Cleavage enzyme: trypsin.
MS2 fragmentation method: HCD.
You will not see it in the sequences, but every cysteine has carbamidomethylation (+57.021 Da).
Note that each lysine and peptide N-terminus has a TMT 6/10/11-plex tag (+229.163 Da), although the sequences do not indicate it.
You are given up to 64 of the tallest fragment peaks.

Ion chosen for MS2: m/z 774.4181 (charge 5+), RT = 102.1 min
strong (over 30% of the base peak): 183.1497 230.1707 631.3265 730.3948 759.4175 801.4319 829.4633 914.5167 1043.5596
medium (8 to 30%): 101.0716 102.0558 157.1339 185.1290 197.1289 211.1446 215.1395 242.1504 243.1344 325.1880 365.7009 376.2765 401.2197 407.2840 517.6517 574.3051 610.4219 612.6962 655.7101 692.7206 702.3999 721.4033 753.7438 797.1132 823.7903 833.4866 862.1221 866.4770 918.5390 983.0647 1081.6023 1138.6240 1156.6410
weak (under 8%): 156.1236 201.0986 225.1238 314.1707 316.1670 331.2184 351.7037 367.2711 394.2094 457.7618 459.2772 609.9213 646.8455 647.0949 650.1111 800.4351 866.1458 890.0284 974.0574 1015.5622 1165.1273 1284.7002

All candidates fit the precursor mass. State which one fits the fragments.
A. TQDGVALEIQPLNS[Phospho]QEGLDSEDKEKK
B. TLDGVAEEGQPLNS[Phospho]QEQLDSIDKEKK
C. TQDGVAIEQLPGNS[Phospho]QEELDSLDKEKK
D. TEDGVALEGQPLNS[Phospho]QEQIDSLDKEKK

Answer: A (TQDGVALEIQPLNS[Phospho]QEGLDSEDKEKK). Number of matched b and y ions: 22 for A, 5 for B, 14 for C and 5 for D.

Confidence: 0.99
Fragment annotation:
m/z 376.2765: y1
m/z 367.2711: y2^2
m/z 610.4219: y4^2
m/z 407.2840: y4^3
m/z 517.6517: y7^3
m/z 833.4866: y8^2
m/z 890.0284: y9^2
m/z 918.5390: y10^2
m/z 612.6962: y10^3
m/z 983.0647: y11^2
m/z 655.7101: y11^3
m/z 862.1221: y16^3
m/z 331.2184: b1
m/z 459.2772: b2
m/z 574.3051: b3
m/z 631.3265: b4
m/z 730.3948: b5
m/z 801.4319: b6
m/z 914.5167: b7
m/z 1043.5596: b8
m/z 1156.6410: b9
m/z 1284.7002: b10
m/z 974.0574: y11-H2O^2
m/z 1081.6023: y13-H3PO4^2
m/z 1138.6240: b9-H2O
m/z 702.3999: a5
m/z 1015.5622: a8
m/z 157.1339: int. AL-CO
m/z 183.1497: int. PL-CO
m/z 185.1290: int. AL
m/z 211.1446: int. PL
m/z 215.1395: int. LE-CO
m/z 225.1238: int. LE-H2O
m/z 242.1504: int. IQ
m/z 243.1344: int. LE
m/z 314.1707: int. ALE
m/z 325.1880: int. PLN
m/z 101.0716: imm(Q)
m/z 102.0558: imm(E)
m/z 230.1707: intact tag